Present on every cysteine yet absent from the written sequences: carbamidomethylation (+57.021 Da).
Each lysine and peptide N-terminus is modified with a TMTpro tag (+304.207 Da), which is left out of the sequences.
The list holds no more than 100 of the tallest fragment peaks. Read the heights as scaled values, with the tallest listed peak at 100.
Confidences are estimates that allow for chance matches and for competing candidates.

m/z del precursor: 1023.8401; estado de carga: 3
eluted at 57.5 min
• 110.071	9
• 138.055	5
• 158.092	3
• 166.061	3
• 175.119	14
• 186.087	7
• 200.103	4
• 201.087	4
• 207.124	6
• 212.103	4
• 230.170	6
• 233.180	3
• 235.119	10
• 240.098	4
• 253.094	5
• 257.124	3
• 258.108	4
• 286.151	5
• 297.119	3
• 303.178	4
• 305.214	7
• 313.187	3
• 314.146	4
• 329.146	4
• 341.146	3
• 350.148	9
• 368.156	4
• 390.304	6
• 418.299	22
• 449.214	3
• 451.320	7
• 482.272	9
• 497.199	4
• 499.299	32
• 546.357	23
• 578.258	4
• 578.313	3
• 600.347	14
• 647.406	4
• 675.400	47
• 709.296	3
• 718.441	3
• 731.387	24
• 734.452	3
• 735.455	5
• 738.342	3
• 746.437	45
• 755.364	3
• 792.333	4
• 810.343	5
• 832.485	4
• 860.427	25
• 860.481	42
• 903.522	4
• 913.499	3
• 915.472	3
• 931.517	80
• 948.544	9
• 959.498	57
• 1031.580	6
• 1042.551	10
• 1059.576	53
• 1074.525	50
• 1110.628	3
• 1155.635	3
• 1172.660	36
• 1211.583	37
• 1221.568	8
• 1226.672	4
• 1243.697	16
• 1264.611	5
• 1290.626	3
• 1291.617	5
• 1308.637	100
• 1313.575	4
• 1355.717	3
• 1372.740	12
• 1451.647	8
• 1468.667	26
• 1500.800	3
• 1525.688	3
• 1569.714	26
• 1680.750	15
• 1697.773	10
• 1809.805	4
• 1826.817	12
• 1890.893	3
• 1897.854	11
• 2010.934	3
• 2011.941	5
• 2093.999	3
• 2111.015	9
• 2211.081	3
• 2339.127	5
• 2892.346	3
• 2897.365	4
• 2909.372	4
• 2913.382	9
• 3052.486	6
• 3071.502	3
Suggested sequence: LQEANAQLAEQTCPHDVEMTPVQR
Reliability: 99%
Elemental formula: C122[13C]7H210N36[15N]2O44S2 | Theoretical neutral mass: 3068.4980 Da | Precursor mass error: +0.2 ppm | Cleavages seen: 22 of 23 | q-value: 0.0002 | Protein: Lethal(2) giant larvae protein homolog 1 (Llgl1, Q8K4K5) | Location: 684-707 | Species: Rattus norvegicus | Precursor neutral mass: 3068.498 Da | Stretches of unproven order: P21-V22
Peak identities:
  175.119 y1
  303.178 y2
  499.299 y4
  600.347 y5
  731.387 y6
  860.427 y7
  959.498 y8
  1074.525 y9
  1211.583 y10
  1308.637 y11
  1468.667 y12
  1569.714 y13
  1697.773 y14
  1826.817 y15
  1897.854 y16
  2010.934 y17
  418.299 b1
  546.357 b2
  675.400 b3
  746.437 b4
  860.481 b5
  931.517 b6
  1059.576 b7
  1172.660 b8
  1243.697 b9
  1372.740 b10
  1500.800 b11
  2111.015 b16
  2339.127 b18
  158.092 y1-NH3
  286.151 y2-NH3
  482.272 y4-NH3
  1290.626 y11-H2O
  1291.617 y11-NH3
  1451.647 y12-NH3
  1680.750 y14-NH3
  1809.805 y15-NH3
  913.499 b6-H2O
  1042.551 b7-NH3
  1155.635 b8-NH3
  1226.672 b9-NH3
  1355.717 b10-NH3
  2093.999 b16-NH3
  390.304 a1
  647.406 a3
  718.441 a4
  832.485 a5
  903.522 a6
  1031.580 a7
  186.087 int(AN)
  200.103 int(AQ)
  201.087 int(EA)
  207.124 int(PH-CO)
  235.119 int(PH)
  240.098 int(QE-H2O)
  253.094 int(HD)
  257.124 int(ANA)
  258.108 int(QE)
  313.187 int(AQL)
  314.146 int(NAQ)
  329.146 int(QEA)
  350.148 int(PHD)
  449.214 int(PHDV)
  578.258 int(PHDVE)
  709.296 int(PHDVEM)
  110.071 Imm-H
  305.214 intact tag
  2011.941 y17 iso1

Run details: Sample origin: Rattus norvegicus. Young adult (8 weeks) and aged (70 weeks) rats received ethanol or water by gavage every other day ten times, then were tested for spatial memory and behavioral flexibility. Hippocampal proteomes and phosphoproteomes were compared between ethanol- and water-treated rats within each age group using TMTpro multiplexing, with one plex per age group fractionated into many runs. Proteins were proteolysed with trypsin. The instrument was Q Exactive HF.